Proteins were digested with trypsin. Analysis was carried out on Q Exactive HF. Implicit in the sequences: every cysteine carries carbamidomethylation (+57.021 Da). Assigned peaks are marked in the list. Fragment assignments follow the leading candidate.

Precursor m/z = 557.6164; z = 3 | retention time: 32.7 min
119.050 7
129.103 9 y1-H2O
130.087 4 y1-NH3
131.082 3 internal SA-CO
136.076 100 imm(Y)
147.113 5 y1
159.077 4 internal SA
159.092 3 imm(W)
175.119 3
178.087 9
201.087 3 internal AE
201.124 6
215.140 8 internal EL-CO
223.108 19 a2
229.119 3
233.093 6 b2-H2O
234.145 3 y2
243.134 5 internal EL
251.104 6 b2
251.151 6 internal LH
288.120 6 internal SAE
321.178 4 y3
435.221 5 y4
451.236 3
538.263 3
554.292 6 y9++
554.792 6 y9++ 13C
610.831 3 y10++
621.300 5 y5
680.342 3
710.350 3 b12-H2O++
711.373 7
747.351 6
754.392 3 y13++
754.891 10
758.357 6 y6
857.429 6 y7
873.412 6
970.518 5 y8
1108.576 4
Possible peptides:
- YSAELHLVHWNSSK (confidence 99%)
PTMs: none | Chemical formula: C76H111N21O22 | Calculated monoisotopic mass: 1669.8213 Da | Error: +3.7 ppm | Matched intensity: 78% | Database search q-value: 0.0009